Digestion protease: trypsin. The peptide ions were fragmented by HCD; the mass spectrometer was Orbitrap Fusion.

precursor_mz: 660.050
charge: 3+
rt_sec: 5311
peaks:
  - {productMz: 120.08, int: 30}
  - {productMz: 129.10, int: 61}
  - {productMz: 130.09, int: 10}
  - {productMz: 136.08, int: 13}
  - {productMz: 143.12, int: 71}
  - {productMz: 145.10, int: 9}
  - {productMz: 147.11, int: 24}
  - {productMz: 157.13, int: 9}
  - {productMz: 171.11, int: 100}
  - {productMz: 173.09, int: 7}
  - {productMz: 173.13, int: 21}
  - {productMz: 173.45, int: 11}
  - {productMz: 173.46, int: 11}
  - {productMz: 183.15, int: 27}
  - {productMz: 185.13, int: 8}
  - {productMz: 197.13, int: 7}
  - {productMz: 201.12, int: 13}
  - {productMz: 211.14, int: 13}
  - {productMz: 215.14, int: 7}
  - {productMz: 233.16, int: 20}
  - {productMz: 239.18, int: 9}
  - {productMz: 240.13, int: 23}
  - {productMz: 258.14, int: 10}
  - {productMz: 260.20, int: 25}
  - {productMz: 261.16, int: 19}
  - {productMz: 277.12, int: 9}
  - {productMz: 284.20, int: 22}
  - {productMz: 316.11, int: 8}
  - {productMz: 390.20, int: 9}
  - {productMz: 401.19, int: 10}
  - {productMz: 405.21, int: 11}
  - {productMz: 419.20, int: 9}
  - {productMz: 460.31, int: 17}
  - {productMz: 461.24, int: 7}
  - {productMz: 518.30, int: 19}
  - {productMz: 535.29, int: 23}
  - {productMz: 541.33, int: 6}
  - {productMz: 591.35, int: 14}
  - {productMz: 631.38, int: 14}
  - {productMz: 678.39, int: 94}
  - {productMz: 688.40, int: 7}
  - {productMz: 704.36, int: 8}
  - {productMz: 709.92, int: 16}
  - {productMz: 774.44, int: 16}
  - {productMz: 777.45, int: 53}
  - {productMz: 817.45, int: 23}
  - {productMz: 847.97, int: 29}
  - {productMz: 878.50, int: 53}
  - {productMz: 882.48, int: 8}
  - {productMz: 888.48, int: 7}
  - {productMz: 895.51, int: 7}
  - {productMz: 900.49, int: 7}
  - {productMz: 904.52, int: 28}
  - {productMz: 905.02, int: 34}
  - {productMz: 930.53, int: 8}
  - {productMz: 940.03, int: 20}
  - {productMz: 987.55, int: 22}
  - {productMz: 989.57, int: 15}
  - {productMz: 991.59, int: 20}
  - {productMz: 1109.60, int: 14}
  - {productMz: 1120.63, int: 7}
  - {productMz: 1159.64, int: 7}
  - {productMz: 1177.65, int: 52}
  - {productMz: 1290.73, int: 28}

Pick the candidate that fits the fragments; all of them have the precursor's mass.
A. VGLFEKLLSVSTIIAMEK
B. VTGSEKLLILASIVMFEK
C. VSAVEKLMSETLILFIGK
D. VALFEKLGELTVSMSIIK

Answer: D, VALFEKLGELTVSMSIIK.

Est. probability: 0.99
Interpreted peaks: y1 = 147.11 | y2 = 260.20 | y4 = 460.31 | y5 = 591.35 | y6 = 678.39 | y7 = 777.45 | y8 = 878.50 | y9 = 991.59 | y10 = 1120.63 | y11 = 1177.65 | y12 = 1290.73 | y13^2 = 709.92 | y14^2 = 774.44 | y15^2 = 847.97 | y16^2 = 904.52 | y17^2 = 940.03 | b2 = 171.11 | b3 = 284.20 | b6 = 688.40 | b9 = 987.55 | y1-H2O = 129.10 | y1-NH3 = 130.09 | y11-H2O = 1159.64 | y16-H2O^2 = 895.51 | a2 = 143.12 | precursor^2 = 989.57 | int(AL-CO) = 157.13 | int(TV-CO) = 173.13 | int(AL) = 185.13 | int(LT-H2O) = 197.13 | int(TV) = 201.12 | int(LT) = 215.14 | int(LF-CO) = 233.16 | int(EK-H2O) = 240.13 | int(EK) = 258.14 | int(LF) = 261.16 | int(FE) = 277.12 | int(LFE) = 390.20 | int(FEK) = 405.21 | int(TVSM) = 419.20 | int(ALFE) = 461.24 | int(LFEK) = 518.30 | imm. F = 120.08 | y16^2 iso1 = 905.02